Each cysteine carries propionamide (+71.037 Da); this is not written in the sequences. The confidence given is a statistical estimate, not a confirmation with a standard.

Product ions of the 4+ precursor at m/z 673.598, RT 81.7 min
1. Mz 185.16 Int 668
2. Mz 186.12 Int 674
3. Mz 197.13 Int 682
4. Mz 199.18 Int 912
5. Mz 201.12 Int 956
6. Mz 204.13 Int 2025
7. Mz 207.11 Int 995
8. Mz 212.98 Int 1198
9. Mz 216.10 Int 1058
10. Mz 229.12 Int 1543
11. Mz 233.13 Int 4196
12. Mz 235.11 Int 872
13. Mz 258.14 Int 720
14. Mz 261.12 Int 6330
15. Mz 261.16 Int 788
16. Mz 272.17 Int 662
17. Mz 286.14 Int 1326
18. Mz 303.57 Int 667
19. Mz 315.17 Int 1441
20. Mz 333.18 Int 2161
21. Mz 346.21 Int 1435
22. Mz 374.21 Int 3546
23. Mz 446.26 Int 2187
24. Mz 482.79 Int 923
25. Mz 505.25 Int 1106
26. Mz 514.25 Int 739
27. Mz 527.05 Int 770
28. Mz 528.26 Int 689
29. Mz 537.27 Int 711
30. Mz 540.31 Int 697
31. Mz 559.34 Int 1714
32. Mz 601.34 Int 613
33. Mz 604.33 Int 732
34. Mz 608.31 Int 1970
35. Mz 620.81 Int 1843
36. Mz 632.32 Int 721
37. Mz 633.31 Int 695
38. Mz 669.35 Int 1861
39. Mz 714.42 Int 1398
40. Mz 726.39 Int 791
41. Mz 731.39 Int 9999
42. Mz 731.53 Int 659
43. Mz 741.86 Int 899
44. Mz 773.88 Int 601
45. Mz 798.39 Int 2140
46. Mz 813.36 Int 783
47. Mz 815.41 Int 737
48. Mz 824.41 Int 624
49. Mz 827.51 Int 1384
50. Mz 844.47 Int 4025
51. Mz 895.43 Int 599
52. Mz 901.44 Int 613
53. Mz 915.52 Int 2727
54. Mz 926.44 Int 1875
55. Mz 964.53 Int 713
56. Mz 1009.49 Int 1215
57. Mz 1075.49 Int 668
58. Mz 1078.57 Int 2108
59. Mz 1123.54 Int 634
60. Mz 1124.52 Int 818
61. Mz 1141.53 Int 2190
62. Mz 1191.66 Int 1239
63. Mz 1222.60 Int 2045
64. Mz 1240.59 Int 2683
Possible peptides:
* IPVTEEEQTNVPYIYAIGDILEGK 99%
PTMs: none; Calculated mass: 2690.3691 Da; Matched intensity: 74%; Bond coverage: 15 of 23; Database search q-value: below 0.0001; From protein: Thioredoxin reductase 1, cytoplasmic (TXNRD1, O62768); Species: Bos taurus
Fragment assignments: y(2) 204.13 | y(3) 333.18 | y(4) 446.26 | y(5) 559.34 | y(7) 731.39 | y(8) 844.47 | y(9) 915.52 | y(10) 1078.57 | y(11) 1191.66 | y(13)^2 726.39 | b(5) 540.31 | b(6) 669.35 | b(7) 798.39 | b(8) 926.44 | b(10) 1141.53 | b(11) 1240.59 | y(2)-18 186.12 | y(3)-18 315.17 | b(9)-18 1009.49 | b(10)-18 1123.54 | b(10)-17 1124.52 | b(11)-18 1222.60 | int PV 197.13 | int VT 201.12 | int YA-28 207.11 | int TN 216.10 | int DI 229.12 | int PY-28 233.13 | int YA 235.11 | int PY 261.12 | int IGD 286.14 | int PYI 374.21 | int PYIY 537.27 | int PYIYA 608.31

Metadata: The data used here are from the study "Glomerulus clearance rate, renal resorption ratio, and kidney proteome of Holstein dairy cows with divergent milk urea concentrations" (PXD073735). The biological material was derived from Bos taurus. Conditions of this sample: strain: German Holstein; material: kidney cortex and medulla; medium: total mixed ration, 15% crude protein. Digested with trypsin. Measurements were performed with Q Exactive HF as the instrument.